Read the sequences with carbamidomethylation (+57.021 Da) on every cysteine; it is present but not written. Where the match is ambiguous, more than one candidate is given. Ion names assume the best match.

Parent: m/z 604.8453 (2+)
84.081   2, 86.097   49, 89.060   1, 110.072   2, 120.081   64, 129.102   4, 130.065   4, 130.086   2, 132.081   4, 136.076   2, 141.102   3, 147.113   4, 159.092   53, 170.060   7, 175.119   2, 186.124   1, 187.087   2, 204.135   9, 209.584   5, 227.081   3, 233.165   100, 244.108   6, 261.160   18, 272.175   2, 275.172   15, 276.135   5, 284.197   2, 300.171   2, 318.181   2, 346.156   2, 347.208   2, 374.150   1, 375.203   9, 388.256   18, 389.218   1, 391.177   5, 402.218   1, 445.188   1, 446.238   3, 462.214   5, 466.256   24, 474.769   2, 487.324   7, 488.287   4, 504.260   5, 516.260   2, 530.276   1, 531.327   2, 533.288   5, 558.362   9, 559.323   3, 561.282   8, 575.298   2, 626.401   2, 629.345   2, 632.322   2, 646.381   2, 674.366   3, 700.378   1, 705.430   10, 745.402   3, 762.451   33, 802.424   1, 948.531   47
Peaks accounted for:
| m/z | ion |
|---|---|
| 84.081 | imm K-NH3 |
| 86.097 | imm L/I |
| 120.081 | imm F |
| 129.102 | y1-H2O |
| 130.086 | y1-NH3 |
| 147.113 | y1 |
| 159.092 | imm W |
| 186.124 | y2-H2O |
| 204.135 | y2 |
| 233.165 | a2 |
| 244.108 | internal-WG |
| 261.160 | b2 |
| 272.175 | internal-IW-CO |
| 275.172 | y3 |
| 276.135 | internal-GFA |
| 284.197 | internal-AVI |
| 300.171 | internal-IW |
| 318.181 | internal-FAV |
| 375.203 | internal-GFAV |
| 388.256 | y4 |
| 391.177 | internal-WGF |
| 462.214 | internal-WGFA |
| 466.256 | y9-NH3^2 |
| 474.769 | y9^2 |
| 487.324 | y5 |
| 504.260 | b4 |
| 558.362 | y6 |
| 705.430 | y7 |
| 762.451 | y8 |
| 948.531 | y9 |
Proposed sequence: FIWGFAVIAGK [99%]
PTMs: none | Monoisotopic mass: 1207.6754 Da | Precursor mass error: +0.6 ppm | Precursor neutral mass: 1207.676 Da | Stretches of unproven order: F1-I2

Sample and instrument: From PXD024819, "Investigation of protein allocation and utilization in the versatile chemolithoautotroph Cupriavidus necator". Source organism: Cupriavidus necator H16. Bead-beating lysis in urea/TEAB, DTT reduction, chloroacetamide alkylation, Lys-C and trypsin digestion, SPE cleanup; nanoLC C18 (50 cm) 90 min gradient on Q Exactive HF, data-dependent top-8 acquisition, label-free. Sample conditions: strain: H16 (DSM 428); genome: GCA_000009285.2; material: whole cells; setting: chemostat steady state; medium: minimal medium, ammonium limitation (fructose carbon source); dilution rate: 0.25 per hour. Digestion: trypsin. Which instrument and fragmentation? Q Exactive HF and HCD.